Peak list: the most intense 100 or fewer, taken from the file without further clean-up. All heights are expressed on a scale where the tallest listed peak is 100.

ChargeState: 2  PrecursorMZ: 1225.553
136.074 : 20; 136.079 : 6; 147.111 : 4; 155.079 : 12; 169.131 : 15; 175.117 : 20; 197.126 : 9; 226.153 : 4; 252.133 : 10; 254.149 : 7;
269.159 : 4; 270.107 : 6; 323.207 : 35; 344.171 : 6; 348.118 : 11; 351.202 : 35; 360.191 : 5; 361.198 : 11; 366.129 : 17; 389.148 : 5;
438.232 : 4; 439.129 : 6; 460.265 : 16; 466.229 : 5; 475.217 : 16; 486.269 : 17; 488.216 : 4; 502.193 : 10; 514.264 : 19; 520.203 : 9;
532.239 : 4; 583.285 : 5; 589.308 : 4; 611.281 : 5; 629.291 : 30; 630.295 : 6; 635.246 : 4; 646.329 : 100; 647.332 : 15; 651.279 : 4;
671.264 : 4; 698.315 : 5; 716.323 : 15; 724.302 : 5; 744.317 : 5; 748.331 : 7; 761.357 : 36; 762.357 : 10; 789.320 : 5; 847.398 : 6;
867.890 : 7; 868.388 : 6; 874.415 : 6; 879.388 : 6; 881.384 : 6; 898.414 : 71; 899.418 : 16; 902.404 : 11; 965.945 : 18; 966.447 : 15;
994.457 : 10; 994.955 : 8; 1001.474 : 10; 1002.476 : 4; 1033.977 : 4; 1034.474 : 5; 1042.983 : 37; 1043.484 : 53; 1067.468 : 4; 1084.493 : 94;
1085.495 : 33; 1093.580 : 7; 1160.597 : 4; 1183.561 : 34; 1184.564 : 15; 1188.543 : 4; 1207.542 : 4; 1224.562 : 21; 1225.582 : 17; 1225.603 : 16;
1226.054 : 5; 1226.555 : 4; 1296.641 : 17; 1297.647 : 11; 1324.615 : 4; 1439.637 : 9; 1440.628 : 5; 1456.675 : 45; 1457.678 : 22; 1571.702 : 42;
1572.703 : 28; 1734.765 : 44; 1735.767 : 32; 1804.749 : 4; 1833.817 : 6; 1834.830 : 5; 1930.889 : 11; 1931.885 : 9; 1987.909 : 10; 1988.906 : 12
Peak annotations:
175.117	y(1)
361.198	y(2)
460.265	y(3)
589.308	y(4)
646.329	y(5)
761.357	y(6)
898.414	y(7)
1084.493	y(8)
1183.561	y(9)
1296.641	y(10)
1456.675	y(11)
1571.702	y(12)
1734.765	y(13)
867.890	y(13)^2
1833.817	y(14)
1930.889	y(15)
965.945	y(15)^2
1987.909	y(16)
994.457	y(16)^2
1042.983	y(17)^2
366.129	b(3)
520.203	b(5)
716.323	b(7)
879.388	b(8)
1804.749	b(15)
344.171	y(2)-17
881.384	y(7)-17
1067.468	y(8)-17
1439.637	y(11)-17
1033.977	y(17)-18^2
348.118	b(3)-18
502.193	b(5)-18
698.315	b(7)-18
155.079	PG internal
169.131	PV-28 internal
197.126	PV internal
252.133	PGP internal
254.149	GPV internal
270.107	DPG internal
351.202	PGPV internal
360.191	PVY internal
389.148	DC[Carbamidomethyl]L internal
439.129	YDC[Carbamidomethyl] internal
475.217	PVYD internal
488.216	DC[Carbamidomethyl]LV internal
514.264	PGPVY internal
629.291	PGPVYD internal
635.246	PVYDC[Carbamidomethyl] internal
748.331	PVYDC[Carbamidomethyl]L internal
136.074	immonium Y
630.295	PGPVYD internal iso1
647.332	y(5) iso1
762.357	y(6) iso1
868.388	y(13)^2 iso1
899.418	y(7) iso1
966.447	y(15)^2 iso1
994.955	y(16)^2 iso1
1034.474	y(17)-18^2 iso1
1043.484	y(17)^2 iso1
1085.495	y(8) iso1
1184.564	y(9) iso1
1297.647	y(10) iso1
1440.628	y(11)-17 iso1
1457.678	y(11) iso1
1572.703	y(12) iso1
1735.767	y(13) iso1
1834.830	y(14) iso1
1931.885	y(15) iso1
1988.906	y(16) iso1
Best hit: YSDPGPVYDC[Carbamidomethyl]LVWHDGEVWR [0.99]
Calculated mass: 2449.0797 Da; Source protein: Tripeptidyl-peptidase 2 (TPP2, P29144); Location: 188-207; Taxon: Homo sapiens; Residues whose order the peaks leave open: Y1-D3

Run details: The sample originates from Homo sapiens. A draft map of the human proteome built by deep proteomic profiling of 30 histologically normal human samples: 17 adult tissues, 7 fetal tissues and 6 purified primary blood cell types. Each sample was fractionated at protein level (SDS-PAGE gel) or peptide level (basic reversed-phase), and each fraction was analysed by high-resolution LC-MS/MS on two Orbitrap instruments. Sample details: clinical group: histologically normal; time: fetal; material: liver; extract: basic reversed-phase peptide fractionation; method: basic reversed-phase fractionation, LTQ Orbitrap Elite; fraction: 15. Enzyme: trypsin. Note that fragmentation was by HCD.